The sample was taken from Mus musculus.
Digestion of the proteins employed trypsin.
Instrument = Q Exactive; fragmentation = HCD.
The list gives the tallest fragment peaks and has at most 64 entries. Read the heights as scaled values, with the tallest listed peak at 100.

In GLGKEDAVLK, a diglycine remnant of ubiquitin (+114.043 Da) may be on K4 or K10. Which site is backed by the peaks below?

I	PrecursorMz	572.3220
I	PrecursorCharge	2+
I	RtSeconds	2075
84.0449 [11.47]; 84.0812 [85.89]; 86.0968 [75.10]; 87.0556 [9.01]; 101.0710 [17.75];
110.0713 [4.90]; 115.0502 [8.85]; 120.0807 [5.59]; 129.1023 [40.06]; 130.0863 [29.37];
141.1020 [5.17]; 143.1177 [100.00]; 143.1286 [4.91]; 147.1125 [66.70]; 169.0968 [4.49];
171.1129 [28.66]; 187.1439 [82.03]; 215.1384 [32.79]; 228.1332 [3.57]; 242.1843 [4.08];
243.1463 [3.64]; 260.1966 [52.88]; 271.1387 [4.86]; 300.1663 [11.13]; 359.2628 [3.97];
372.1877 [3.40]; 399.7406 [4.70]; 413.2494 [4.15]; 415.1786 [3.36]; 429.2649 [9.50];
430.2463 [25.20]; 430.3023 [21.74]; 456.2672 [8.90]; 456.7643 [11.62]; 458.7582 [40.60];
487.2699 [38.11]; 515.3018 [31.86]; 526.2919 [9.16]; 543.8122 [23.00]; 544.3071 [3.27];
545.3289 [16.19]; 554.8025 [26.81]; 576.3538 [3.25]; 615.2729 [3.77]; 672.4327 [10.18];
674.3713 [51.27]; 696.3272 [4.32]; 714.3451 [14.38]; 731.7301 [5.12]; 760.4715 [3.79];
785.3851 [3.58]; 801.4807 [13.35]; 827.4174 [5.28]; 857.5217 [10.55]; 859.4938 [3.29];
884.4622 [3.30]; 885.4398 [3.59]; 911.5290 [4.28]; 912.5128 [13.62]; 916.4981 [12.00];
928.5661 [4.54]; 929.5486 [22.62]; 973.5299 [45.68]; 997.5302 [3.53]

ion(s): y(1) at 147.1125, y(2) at 260.1966 and y(6) at 674.3713 | fits: K4 | does not fit: K10. K4 carries the modification: GLGK[GG]EDAVLK.

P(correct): 0.99
Fragment ions:
147.1125  y(1)
260.1966  y(2)
359.2628  y(3)
430.3023  y(4)
545.3289  y(5)
674.3713  y(6)
458.7582  y(7)^2+
973.5299  y(8)
487.2699  y(8)^2+
543.8122  y(9)^2+
171.1129  b(2)
228.1332  b(3)
714.3451  b(6)
785.3851  b(7)
997.5302  b(9)
129.1023  y(1)-H2O
130.0863  y(1)-NH3
242.1843  y(2)-H2O
696.3272  b(6)-H2O
143.1177  a(2)
300.1663  internal-GK[GG]
372.1877  internal-K[GG]E
413.2494  internal-LGK[GG]
415.1786  internal-EDAV
84.0449  imm E-H2O
84.0812  imm K-NH3
86.0968  imm L/I